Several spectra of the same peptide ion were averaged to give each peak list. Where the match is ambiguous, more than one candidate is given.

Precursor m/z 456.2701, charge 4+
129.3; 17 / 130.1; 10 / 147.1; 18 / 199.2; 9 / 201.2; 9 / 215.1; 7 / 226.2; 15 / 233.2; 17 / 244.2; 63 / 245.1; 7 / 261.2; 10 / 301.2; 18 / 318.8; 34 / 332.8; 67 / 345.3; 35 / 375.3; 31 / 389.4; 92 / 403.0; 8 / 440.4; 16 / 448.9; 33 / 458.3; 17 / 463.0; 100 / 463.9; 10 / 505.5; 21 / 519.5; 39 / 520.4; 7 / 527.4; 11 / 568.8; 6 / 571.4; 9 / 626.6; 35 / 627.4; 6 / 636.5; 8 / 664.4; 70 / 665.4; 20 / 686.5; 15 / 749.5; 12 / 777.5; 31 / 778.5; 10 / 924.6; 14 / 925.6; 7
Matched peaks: 463.0 (b7 2+), 389.4 (b6 2+), 664.4 (b5), 332.8 (b5 2+), 244.2 (y2), 519.5 (b8 2+), 626.6 (b10 2+), 345.3 (y3), 777.5 (b6), 665.4 (b5 isotope), 147.1 (y1), 458.3 (y4), 440.4 (y4-H2O), 686.5 (y6), 226.2 (y2-H2O), 924.6 (b7), 749.5 (a6), 527.4 (b4), 778.5 (b6 isotope), 571.4 (y5), 636.5 (a5), 925.6 (b7 isotope), 568.8 (b9 2+)
Assignment: LRQEHIFIVDLITPK (0.99)
Theoretical neutral mass: 1821.0513 Da | Explained intensity: 74% | Backbone bonds with an ion: 11 of 14 | Order not shown by the fragments: L1-E4

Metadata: Sample species: Zea mays. Fragmentation mode: HCD. Expect fragment mass errors of up to 0.5 m/z.